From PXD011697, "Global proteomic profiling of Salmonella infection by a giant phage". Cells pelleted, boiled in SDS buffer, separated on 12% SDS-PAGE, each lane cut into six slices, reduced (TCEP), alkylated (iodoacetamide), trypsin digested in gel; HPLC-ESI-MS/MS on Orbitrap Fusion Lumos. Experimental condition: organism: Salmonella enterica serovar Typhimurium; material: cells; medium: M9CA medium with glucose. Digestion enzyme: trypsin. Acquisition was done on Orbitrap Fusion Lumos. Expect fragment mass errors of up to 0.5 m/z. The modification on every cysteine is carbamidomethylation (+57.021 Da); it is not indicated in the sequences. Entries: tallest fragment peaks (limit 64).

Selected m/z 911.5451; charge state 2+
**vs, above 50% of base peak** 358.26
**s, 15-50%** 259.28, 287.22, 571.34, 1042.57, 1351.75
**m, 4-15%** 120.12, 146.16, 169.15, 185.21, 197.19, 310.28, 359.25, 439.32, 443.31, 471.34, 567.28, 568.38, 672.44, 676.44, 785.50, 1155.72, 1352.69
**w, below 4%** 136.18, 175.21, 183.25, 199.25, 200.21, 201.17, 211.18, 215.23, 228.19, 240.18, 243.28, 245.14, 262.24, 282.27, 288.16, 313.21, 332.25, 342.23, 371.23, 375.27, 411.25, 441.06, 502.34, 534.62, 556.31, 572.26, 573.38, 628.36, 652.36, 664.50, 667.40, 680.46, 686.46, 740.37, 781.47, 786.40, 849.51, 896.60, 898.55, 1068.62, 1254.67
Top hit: [Delta:H(2)C(2)]-IFALPVIEQLTPVLSR
Posterior probability: 60%
Other candidates: [Delta:H(2)C(2)]-IFALPVIEQITPVLSR (prob. 30%)
The sequence fits with Ile and with Leu.
Matched peaks for the leading candidate: [(120.12, "Imm-F"), (175.21, "y1"), (245.14, "y2-NH3"), (259.28, "a2"), (262.24, "y2"), (287.22, "b2"), (358.26, "b3"), (359.25, "b3 isotope"), (375.27, "y3"), (443.31, "a4"), (471.34, "b4"), (568.38, "b5"), (571.34, "y5"), (572.26, "y5 isotope"), (672.44, "y6"), (676.44, "y12++"), (785.50, "y7"), (786.40, "y7 isotope"), (896.60, "y8-NH3"), (1042.57, "y9"), (1155.72, "y10"), (1351.75, "y12"), (1352.69, "y12 isotope")]